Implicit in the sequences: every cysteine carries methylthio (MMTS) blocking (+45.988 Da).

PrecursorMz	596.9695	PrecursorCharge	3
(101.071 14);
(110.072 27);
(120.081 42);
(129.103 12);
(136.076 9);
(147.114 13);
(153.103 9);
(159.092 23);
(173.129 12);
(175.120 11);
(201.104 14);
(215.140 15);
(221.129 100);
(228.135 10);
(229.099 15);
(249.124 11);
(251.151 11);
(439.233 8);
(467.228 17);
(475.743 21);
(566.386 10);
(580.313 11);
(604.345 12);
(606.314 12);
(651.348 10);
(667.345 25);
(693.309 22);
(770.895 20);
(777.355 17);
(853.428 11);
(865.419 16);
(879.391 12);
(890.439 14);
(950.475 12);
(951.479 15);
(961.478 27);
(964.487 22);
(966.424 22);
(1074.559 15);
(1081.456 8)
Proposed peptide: TFSELHLALSENNWK, confident, 99%
Formula: C81H121N21O25; Calculated monoisotopic mass: 1787.8842 Da; Explained intensity: 51%; Backbone bonds with an ion: 7 of 14; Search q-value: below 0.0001; Protein: Lysine--tRNA ligase, mitochondrial (MSK1, P32048); Taxon: Saccharomyces cerevisiae; Residues whose order the peaks leave open: T1-F2, S3-L5, S10-W14
Ion assignments:
a2 221.129
imm F 120.081
imm H 110.072
y8 961.478
imm W 159.092
y13²⁺ 770.895
y6 777.355
int SELH 467.228
y9 1074.559
y7 890.439
y1 147.114
y10²⁺ 606.314
y1-H2O 129.103
b2 249.124
int LH 251.151

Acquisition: The sample was sourced from Saccharomyces cerevisiae. Recorded for this sample: material: mitochondria; method: Orbitrap Exploris 480, DDA positive mode. Digestion protease: trypsin.